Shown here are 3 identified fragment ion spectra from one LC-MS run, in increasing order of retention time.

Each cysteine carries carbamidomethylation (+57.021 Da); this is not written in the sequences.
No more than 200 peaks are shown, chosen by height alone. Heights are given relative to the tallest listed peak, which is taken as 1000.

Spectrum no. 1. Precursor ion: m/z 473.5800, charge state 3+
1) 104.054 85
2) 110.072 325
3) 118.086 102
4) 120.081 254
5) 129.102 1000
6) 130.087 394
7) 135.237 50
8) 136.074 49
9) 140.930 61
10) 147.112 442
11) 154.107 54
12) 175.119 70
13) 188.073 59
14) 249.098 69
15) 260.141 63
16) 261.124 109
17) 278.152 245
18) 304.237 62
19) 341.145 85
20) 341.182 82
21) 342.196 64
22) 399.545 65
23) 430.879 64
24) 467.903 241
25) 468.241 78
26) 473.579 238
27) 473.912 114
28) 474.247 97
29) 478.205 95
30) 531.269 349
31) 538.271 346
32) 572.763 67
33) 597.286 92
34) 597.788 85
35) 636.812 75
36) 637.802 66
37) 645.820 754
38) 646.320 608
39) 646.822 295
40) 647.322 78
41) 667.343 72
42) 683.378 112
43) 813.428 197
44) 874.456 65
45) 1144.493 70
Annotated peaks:
y1-H2O 129.102
y10^2 645.820
y10^2 iso1 646.320
y1 147.112
y1-NH3 130.087
y8-NH3^2 531.269
y4 538.271
imm(H) 110.072
y10^2 iso2 646.822
imm(F) 120.081
y2 278.152
precursor-NH3^3 467.903
precursor^3 473.579
y6 813.428
precursor^3 iso1 473.912
y2-NH3 261.124
precursor^3 iso2 474.247
internal PDQH 478.205
y9^2 597.286
y9^2 iso1 597.788
imm(M) 104.054
internal PDQ 341.145
b3 341.182
precursor-NH3^3 iso1 468.241
y10^2 iso3 647.322
b10^2 636.812
y10^3 430.879
y2-H2O 260.141
imm(Y) 136.074
Best candidate: KPDQHFKPYMK, 0.99
Formula: C66H99N17O16S | Cleavages seen: 7 of 10 | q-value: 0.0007 | Source protein: Autotaxin (Enpp2, Q9R1E6) | Protein's organism: Mus musculus

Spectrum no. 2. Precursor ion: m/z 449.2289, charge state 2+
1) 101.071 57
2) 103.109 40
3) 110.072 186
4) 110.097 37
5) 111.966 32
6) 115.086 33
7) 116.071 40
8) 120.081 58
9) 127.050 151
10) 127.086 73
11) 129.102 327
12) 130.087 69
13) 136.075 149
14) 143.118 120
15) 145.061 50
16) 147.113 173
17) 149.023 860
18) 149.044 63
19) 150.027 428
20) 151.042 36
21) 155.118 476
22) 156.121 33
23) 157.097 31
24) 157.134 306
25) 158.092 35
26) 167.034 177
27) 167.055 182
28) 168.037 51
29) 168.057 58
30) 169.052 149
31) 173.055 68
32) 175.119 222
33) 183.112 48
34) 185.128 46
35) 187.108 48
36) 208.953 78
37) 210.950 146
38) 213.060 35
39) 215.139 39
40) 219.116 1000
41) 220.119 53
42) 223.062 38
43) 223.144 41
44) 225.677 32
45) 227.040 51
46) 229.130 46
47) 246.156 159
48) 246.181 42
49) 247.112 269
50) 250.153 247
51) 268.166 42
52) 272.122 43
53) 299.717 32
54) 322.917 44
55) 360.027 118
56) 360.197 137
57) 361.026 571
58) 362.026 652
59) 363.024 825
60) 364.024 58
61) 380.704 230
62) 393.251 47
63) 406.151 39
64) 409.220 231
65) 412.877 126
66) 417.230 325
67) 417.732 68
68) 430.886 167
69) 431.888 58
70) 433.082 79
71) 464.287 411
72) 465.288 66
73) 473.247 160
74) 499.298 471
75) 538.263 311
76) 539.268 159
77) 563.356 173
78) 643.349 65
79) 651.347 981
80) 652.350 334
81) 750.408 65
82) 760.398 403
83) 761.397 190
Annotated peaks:
a2 219.116
y5 651.347
y5 iso1 652.350
precursor-CH4SO^2 417.230
y4 538.263
b2 247.112
y3 409.220
y1 175.119
y2 246.156
y4 iso1 539.268
imm(Y) 136.075
b3 360.197
precursor-CH4SO^2 iso1 417.732
y6 750.408
a2 iso1 220.119
b2-CH4SO 183.112
y2-NH3 229.130
y1-NH3 158.092
Best candidate: M[+15.9949]VLEYAR, 0.99
Formula: C39H64N10O12S | Cleavages seen: 6 of 6 | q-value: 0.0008 | Source protein: Beta-hexosaminidase subunit beta (Hexb, P20060) | Protein's organism: Mus musculus

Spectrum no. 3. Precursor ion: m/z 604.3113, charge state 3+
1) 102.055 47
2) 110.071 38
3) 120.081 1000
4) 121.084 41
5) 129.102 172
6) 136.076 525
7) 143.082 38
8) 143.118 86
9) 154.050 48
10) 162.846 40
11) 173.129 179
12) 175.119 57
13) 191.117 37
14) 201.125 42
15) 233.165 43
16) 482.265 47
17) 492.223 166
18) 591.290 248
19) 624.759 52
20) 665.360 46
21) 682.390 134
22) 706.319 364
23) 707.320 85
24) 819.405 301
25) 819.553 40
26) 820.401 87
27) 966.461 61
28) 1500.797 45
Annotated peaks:
imm(F) 120.081
imm(Y) 136.076
y6 706.319
y7 819.405
y5 591.290
y4 492.223
b7 682.390
y6 iso1 707.320
y8 966.461
y1 175.119
imm(E) 102.055
b7-NH3 665.360
imm(F) iso1 121.084
Best candidate: QLVAGVNYFLDVEMGR, 0.90
Formula: C81H127N21O24S | Cleavages seen: 7 of 15 | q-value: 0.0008 | Source protein: Cystatin-C (Cst3, P21460) | Protein's organism: Mus musculus

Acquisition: Sample: Mus musculus. The study explores proteome changes in the cerebrospinal fluid of APPPS1 transgenic mice, a model of β-amyloidosis, across age and disease. The aim is to relate cerebrospinal fluid protein changes to disease-state microglia signatures. 5 µL CSF denatured in urea/thiourea, reduced with DTT, alkylated with IAA, digested with LysC and trypsin, desalted on C18 StageTips; label-free 270 min nanoLC on 50 cm PepMap C18, Q Exactive top-10 DDA, two technical replicates. Protease: trypsin. Peptides were fragmented with HCD and the spectra were recorded on Q Exactive.